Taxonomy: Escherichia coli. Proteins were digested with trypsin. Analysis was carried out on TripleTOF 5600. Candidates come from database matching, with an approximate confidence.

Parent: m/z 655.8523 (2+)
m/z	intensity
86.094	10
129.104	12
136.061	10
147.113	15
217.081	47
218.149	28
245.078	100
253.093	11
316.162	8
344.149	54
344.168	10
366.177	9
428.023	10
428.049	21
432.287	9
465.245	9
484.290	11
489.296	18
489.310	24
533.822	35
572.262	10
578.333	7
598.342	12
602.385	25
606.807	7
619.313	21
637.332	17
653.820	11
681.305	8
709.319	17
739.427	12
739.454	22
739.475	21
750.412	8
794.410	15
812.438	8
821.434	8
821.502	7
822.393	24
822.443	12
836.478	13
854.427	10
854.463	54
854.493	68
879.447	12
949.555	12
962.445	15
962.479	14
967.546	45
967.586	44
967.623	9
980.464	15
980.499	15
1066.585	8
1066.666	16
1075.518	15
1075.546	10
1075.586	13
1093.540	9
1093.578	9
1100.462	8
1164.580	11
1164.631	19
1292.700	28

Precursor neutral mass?
Mass (neutral) 1309.690 Da, computed as (m/z − 1.00728) × 2.

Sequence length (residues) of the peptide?
A total of 12 residues.

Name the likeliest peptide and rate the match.
DEVIDHLGTIAK
P(correct): 99%

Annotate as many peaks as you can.
147.113 y1, 218.149 y2, 432.287 y4, 489.310 y5, 602.385 y6, 739.454 y7, 854.463 y8, 967.546 y9, 484.290 y9^2, 533.822 y10^2, 598.342 y11^2, 245.078 b2, 344.149 b3, 572.262 b5, 709.319 b6, 822.393 b7, 980.464 b9, 1093.540 b10, 1164.580 b11, 129.104 y1-18, 836.478 y8-18, 949.555 y9-18, 962.445 b9-18, 1075.546 b10-18, 217.081 a2, 794.410 a7, 253.093 internal-DH, 366.177 internal-IDH, 465.245 internal-VIDH, 86.094 imm L/I

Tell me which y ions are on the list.
y1, y2, y4, y5, y6, y7, y8, y9, y10 and y11.